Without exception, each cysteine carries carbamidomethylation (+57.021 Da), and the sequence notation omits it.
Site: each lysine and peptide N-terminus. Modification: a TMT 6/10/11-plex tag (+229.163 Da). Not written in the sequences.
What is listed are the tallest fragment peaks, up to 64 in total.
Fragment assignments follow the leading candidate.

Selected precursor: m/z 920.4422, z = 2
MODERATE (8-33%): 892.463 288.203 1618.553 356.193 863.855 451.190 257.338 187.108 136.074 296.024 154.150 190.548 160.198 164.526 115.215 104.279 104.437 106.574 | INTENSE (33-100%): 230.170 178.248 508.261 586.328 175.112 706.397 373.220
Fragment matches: tag ion (230.17), b2 (508.26), y5 (586.33), b4 (706.40), y3 (373.22), b6 (892.46), y3-NH3 (356.19), immonium Y (136.07)
Ranked matches:
1. YDVVADCSDNVPTR, probability 0.90
Modified residues: only the fixed ones
Molecular formula: C74[13C]4H123N20[15N]O28S
Error: +1.5 ppm
Matched intensity: 48%
Species: Homo sapiens
Measured neutral mass: 1838.870 Da
Residues whose order the peaks leave open: Y1-D2, A5-D6, C7-D9, N10-V11, P12-R14

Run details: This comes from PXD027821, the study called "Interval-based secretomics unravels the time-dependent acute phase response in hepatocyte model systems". Sampled organism(s): Homo sapiens. The sample: material: secretome (cell culture supernatant). Proteins were cut into peptides with trypsin. Acquisition instrument: Q Exactive.